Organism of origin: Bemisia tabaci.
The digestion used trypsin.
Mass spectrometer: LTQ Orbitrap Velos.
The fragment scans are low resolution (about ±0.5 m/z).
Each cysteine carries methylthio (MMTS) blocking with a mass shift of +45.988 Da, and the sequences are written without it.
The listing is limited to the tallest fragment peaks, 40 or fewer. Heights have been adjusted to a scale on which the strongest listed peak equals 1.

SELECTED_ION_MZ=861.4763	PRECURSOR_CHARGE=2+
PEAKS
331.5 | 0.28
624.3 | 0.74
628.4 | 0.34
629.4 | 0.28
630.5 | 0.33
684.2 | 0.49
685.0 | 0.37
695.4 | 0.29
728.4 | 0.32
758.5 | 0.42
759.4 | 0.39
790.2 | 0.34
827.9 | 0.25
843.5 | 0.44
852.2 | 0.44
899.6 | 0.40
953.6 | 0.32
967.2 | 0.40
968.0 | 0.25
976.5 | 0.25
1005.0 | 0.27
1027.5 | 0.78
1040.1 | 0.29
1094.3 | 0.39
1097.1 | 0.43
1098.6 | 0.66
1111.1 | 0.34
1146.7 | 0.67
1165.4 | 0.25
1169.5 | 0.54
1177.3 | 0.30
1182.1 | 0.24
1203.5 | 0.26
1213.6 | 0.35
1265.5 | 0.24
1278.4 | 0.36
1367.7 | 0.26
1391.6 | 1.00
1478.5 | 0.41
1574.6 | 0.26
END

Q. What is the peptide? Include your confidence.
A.
  [-17.0265]-QELAQAAQSAIALLSPK 99%

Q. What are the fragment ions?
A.
628.4  y6
899.6  y9
1027.5  y10
1098.6  y11
1169.5  y12
624.3  b6
695.4  b7
1094.3  b11
1165.4  b12
1278.4  b13
1391.6  b14
1478.5  b15
852.2  precursor-H2O^2

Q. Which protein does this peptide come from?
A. Vitellogenin (V9HZ14), residues 980 to 996 (shared; other genes: 4).

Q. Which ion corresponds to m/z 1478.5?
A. That's b15 at m/z 1478.5, in other words the first 15 residues (QELAQAAQSAIALLS), charge 1+.

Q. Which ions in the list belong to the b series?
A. b6, b7, b11, b12, b13, b14 and b15.

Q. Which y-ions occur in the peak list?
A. y6, y9, y10, y11 and y12.